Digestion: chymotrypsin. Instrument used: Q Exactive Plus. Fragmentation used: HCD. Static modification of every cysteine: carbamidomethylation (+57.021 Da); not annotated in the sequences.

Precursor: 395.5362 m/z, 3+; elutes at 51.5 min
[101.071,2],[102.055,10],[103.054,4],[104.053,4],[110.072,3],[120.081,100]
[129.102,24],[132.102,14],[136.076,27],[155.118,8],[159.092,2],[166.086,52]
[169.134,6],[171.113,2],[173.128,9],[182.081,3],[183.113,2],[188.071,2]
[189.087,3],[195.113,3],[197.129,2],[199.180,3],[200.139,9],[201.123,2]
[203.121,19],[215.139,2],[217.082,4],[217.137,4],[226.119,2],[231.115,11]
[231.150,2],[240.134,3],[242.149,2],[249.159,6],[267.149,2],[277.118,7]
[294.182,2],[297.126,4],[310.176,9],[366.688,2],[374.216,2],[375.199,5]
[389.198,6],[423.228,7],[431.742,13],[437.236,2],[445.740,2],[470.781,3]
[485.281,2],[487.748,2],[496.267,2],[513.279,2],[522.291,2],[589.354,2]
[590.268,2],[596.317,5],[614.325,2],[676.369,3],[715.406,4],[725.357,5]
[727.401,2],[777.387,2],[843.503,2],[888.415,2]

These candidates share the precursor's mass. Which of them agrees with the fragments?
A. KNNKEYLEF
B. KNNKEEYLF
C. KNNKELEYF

Pick A, KNNKEYLEF. b and y ions matched in the spectrum: 6 for A, 3 for B and 4 for C.

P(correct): 99%
Peak assignments:
y1	166.086
b4	485.281
b5	614.325
b6	777.387
b6^2+	389.198
b7^2+	445.740
y2-H2O	277.118
b2-NH3	226.119
b5-H2O	596.317
imm E	102.055
imm F	120.081
imm Y	136.076